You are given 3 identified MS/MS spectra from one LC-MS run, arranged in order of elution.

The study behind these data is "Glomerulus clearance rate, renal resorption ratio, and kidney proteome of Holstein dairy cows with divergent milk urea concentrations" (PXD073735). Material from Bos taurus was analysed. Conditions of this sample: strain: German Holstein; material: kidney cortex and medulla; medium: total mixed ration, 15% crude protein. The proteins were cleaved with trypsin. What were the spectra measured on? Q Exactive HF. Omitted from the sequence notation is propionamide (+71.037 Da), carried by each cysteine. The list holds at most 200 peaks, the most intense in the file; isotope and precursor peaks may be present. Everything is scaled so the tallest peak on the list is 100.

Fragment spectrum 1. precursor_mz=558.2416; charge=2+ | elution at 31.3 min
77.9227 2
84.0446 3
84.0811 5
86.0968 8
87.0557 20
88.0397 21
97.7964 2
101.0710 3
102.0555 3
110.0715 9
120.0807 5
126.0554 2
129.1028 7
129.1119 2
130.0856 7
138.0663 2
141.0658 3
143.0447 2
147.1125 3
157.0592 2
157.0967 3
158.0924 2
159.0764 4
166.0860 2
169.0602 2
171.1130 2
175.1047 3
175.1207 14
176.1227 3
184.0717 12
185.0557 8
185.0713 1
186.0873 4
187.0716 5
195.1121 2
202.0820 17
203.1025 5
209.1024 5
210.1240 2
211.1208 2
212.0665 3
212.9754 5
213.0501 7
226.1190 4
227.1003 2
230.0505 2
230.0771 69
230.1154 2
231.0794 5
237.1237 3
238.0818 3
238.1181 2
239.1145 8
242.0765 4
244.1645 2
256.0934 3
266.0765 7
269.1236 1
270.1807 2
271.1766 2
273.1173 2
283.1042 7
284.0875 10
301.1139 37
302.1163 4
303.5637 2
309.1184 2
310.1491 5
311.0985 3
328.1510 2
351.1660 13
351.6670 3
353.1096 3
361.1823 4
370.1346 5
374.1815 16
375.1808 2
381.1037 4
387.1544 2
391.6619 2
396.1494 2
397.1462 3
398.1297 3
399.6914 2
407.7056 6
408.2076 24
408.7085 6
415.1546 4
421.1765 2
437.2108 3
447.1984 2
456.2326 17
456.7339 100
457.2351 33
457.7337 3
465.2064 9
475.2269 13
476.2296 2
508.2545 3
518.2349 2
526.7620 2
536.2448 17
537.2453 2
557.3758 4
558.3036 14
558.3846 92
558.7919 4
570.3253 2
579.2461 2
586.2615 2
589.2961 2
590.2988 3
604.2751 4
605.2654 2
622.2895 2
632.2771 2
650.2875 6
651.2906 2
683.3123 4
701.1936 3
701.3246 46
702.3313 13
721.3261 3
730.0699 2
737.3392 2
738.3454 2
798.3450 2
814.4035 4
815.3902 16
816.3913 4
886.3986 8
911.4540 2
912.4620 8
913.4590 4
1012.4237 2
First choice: NDANPETHAF
Probability: 0.99
Chemical formula: C47H66N14O18
Bond coverage: 8 of 9
Taxon: Bos taurus
Labelled peaks:
  166.0860 y1
  237.1237 y2
  374.1815 y3
  475.2269 y4
  604.2751 y5
  701.3246 y6
  351.1660 y6^2
  886.3986 y8
  230.0771 b2
  301.1139 b3
  415.1546 b4
  586.2615 y5-H2O
  683.3123 y6-H2O
  798.3450 y7-NH3
  212.0665 b2-H2O
  213.0501 b2-NH3
  283.1042 b3-H2O
  284.0875 b3-NH3
  397.1462 b4-H2O
  398.1297 b4-NH3
  87.0557 a1
  202.0820 a2
  273.1173 a3
  310.1491 internal-THA
  328.1510 internal-PET
  465.2064 internal-PETH
  536.2448 internal-PETHA
  84.0446 immonium E-H2O
  88.0397 immonium D
  102.0555 immonium E
  110.0715 immonium H
  120.0807 immonium F
  231.0794 b2 M+1
  302.1163 b3 M+1
  351.6670 y6^2 M+1
  476.2296 y4 M+1
  537.2453 internal-PETHA M+1
  702.3313 y6 M+1

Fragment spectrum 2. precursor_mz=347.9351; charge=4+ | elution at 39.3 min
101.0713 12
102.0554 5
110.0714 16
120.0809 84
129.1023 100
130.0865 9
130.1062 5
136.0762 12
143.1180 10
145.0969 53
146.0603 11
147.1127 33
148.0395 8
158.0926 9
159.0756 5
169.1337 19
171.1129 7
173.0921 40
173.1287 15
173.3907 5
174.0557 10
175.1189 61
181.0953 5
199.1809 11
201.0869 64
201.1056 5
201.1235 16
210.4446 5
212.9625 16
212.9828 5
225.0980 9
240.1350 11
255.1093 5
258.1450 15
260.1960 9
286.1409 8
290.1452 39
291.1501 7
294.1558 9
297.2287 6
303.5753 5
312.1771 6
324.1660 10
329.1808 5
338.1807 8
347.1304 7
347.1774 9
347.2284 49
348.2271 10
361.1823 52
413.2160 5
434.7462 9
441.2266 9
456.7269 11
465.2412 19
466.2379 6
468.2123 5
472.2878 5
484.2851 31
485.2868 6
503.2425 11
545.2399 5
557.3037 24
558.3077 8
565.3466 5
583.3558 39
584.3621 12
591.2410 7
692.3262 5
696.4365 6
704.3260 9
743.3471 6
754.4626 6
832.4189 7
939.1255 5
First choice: KEW[Dioxidation]DLKPVADR
Probability: 0.85
Lower-ranked matches: none of these [0.15]
Chemical formula: C61H97N17O20
Bond coverage: 8 of 10
Taxon: Bos taurus
Labelled peaks:
  175.1189 y1
  290.1452 y2
  361.1823 y3
  181.0953 y3^2
  557.3037 y5
  258.1450 b2
  591.2410 b4
  704.3260 b5
  832.4189 b6
  465.2412 b7^2
  158.0926 y1-NH3
  240.1350 b2-H2O
  456.7269 b7-NH3^2
  286.1409 internal-VAD
  102.0554 immonium E
  291.1501 y2 M+1
  558.3077 y5 M+1

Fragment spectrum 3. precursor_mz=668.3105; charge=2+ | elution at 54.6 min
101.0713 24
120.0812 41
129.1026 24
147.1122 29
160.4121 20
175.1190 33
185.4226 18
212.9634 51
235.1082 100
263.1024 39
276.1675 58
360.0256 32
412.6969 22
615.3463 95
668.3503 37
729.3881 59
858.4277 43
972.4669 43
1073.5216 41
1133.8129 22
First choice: DFTNENPLETR
Probability: 0.99
Chemical formula: C56H86N16O22
Bond coverage: 7 of 10
Taxon: Bos taurus
Labelled peaks:
  175.1190 y1
  276.1675 y2
  615.3463 y5
  729.3881 y6
  858.4277 y7
  972.4669 y8
  1073.5216 y9
  263.1024 b2
  235.1082 a2
  120.0812 immonium F